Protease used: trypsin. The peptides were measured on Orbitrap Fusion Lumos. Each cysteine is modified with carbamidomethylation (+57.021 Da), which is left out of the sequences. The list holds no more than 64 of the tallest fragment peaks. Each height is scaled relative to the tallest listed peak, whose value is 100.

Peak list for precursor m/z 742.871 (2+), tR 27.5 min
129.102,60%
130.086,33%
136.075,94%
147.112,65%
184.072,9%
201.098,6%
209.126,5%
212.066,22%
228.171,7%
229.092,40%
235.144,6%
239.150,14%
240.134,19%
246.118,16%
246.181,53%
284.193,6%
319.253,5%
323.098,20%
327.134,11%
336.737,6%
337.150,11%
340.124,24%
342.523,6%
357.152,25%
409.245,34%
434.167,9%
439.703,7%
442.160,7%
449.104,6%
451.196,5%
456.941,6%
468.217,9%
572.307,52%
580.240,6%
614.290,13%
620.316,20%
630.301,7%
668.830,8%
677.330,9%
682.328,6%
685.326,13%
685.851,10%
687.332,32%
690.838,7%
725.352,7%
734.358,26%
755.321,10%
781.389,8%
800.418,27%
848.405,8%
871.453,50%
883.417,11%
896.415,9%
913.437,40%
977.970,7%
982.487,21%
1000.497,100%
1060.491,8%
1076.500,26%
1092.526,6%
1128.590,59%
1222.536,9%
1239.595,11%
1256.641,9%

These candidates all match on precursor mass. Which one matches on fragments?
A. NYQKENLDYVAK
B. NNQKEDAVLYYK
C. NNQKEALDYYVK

C, sequence NNQKEALDYYVK. Matched b and y fragment ions: 2 for A, 9 for B and 17 for C.

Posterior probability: 99%
Peak assignments:
mz,ion
147.112,y1
246.181,y2
409.245,y3
572.307,y4
687.332,y5
800.418,y6
871.453,y7
1000.497,y8
1128.590,y9
1256.641,y10
685.851,y11(2+)
229.092,b2
357.152,b3
614.290,b5
685.326,b6
913.437,b8
1076.500,b9
129.102,y1-18
130.086,y1-17
228.171,y2-18
982.487,y8-18
620.316,y10-17(2+)
677.330,y11-17(2+)
212.066,b2-17
340.124,b3-17
468.217,b4-17
781.389,b7-17
896.415,b8-17
1222.536,b10-17
201.098,a2
734.358,precursor-17(2+)
327.134,YY internal
442.160,DYY internal
136.075,imm(Y)